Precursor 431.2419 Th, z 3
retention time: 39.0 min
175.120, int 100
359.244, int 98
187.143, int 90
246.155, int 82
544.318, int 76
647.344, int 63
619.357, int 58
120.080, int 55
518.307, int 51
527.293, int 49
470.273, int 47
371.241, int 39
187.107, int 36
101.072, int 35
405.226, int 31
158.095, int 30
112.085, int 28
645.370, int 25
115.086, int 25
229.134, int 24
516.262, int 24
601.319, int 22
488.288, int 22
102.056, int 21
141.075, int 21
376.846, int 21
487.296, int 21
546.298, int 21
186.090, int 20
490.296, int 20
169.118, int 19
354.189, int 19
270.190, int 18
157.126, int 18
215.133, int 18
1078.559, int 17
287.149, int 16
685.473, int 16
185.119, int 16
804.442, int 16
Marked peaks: 175.120 is y(1), 246.155 is y(2), 359.244 is y(3), 487.296 is y(4), 544.318 is y(5), 645.370 is y(6), 371.241 is b(3), 518.307 is b(4), 647.344 is b(5), 158.095 is y(1)-NH3, 470.273 is y(4)-NH3, 527.293 is y(5)-NH3, 187.143 is a(2), 619.357 is a(5), 270.190 is int(IR), 546.298 is int(IRFE), 101.072 is Imm-Q, 102.056 is Imm-E, 120.080 is Imm-F
Candidates, best first:
* TIRFETGQLAR, confident, 99%
Mods: none; Precursor mass error: -0.4 ppm; Share of listed intensity explained: 69%; Cleavages seen: 8 of 10; Protein: Polyribonucleotide nucleotidyltransferase (pnp, Q8NP50); Residues: 30-40; Species: Corynebacterium glutamicum; Stretches of unproven order: T1-R3

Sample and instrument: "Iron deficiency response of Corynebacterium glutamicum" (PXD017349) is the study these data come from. The sample material stems from Corynebacterium glutamicum ATCC 13032. The study examines how the soil bacterium Corynebacterium glutamicum adjusts its proteome to iron limitation during growth in glucose minimal medium. Wild-type cells were grown with regular (36 µM) or low (1 µM) iron in biological triplicates, with technical replicates, and harvested in late exponential phase. They were analysed by shotgun nanoLC-MS/MS and SWATH-MS quantification. Conditions of this sample: strain: ATCC 13032; genotype: wild type; material: cells; medium: glucose minimal medium; time: late exponential phase; treatment: regular iron; dose: 36 µM iron. Digestion protease: trypsin. The mass spectrometer used for acquisition was TripleTOF 6600.